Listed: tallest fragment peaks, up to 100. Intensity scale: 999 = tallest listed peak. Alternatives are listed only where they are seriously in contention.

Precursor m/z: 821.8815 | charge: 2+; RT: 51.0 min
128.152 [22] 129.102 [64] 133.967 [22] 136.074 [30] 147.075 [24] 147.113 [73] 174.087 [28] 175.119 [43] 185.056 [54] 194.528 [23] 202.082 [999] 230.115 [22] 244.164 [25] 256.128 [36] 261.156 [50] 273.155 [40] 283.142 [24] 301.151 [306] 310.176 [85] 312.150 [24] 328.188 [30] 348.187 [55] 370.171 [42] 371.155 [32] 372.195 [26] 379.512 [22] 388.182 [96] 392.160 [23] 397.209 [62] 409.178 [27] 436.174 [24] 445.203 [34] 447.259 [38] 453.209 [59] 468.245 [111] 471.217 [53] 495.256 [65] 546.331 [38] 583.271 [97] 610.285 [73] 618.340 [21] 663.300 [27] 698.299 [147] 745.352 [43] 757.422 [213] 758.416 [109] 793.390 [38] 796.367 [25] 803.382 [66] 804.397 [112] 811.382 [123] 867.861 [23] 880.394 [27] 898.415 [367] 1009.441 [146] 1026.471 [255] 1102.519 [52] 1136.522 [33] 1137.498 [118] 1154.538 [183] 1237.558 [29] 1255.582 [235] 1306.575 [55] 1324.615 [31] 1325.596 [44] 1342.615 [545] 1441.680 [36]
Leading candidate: SNVSTQQSLDDASYK
Assignment confidence: 99%
Alternatives: nothing close
PTMs: none
Elemental formula: C67H107N19O29
Monoisotopic mass: 1641.7482 Da
Intensity explained: 75%
Cleavages seen: 13 of 14
Observed mass: 1641.748 Da
Order taken from the database: S1-N2
Peak assignments:
m/z 147.113: y1
m/z 310.176: y2
m/z 397.209: y3
m/z 468.245: y4
m/z 583.271: y5
m/z 698.299: y6
m/z 811.382: y7
m/z 898.415: y8
m/z 1026.471: y9
m/z 1154.538: y10
m/z 1255.582: y11
m/z 1342.615: y12
m/z 1441.680: y13
m/z 202.082: b2
m/z 301.151: b3
m/z 388.182: b4
m/z 745.352: b7
m/z 129.102: y1-H2O
m/z 1009.441: y9-NH3
m/z 1136.522: y10-H2O
m/z 1137.498: y10-NH3
m/z 1325.596: y12-NH3
m/z 663.300: y12-NH3²⁺
m/z 185.056: b2-NH3
m/z 283.142: b3-H2O
m/z 370.171: b4-H2O
m/z 371.155: b4-NH3
m/z 471.217: b5-H2O
m/z 174.087: a2
m/z 273.155: a3
m/z 230.115: int(TQ)
m/z 445.203: int(STQQ)
m/z 136.074: immonium Y

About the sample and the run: Digested with trypsin. Instrument: Orbitrap Exploris 480, HCD.